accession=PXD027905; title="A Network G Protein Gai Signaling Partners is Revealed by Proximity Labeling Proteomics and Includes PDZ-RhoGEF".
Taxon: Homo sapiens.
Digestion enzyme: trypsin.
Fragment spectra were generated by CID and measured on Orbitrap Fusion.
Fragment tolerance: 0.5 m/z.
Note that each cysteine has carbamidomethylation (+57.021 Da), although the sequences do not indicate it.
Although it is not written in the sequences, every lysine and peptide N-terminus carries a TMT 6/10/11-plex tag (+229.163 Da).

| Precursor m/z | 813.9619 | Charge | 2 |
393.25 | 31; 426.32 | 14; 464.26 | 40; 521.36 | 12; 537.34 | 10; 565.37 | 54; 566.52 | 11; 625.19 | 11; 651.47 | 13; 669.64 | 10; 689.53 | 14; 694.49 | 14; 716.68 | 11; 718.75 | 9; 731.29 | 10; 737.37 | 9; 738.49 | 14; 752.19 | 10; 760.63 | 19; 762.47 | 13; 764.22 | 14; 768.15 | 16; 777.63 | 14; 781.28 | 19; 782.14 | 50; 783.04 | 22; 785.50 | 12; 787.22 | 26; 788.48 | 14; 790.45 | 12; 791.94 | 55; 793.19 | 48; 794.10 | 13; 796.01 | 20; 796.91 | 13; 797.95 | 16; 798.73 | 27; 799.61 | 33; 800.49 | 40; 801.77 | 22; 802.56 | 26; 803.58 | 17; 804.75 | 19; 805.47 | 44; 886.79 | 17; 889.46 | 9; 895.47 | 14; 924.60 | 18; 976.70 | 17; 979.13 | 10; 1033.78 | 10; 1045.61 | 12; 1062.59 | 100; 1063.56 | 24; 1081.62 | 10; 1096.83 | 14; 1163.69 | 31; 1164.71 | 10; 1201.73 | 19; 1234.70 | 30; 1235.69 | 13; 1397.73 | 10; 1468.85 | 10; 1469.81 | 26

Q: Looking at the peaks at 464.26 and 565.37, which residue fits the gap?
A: Peak-to-peak difference 101.11; matches threonine (T), residue mass 101.05.

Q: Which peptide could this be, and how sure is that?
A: YATPQVIQAPGPR (confidence 0.99)

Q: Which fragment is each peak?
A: 1062.59: y_10, 565.37: b_3, 464.26: b_2, 1163.69: y_11, 393.25: b_1, 1234.70: y_12, 1063.56: y_10 M+1, 1201.73: b_9, 426.32: y_4, 738.49: y_7, 762.47: a_5, 1235.69: y_12 M+1, 790.45: b_5, 1045.61: y_10-NH3, 566.52: b_3 M+1, 537.34: a_3, 1164.71: y_11 M+1, 889.46: b_6

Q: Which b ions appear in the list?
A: b1, b2, b3, b5, b6 and b9.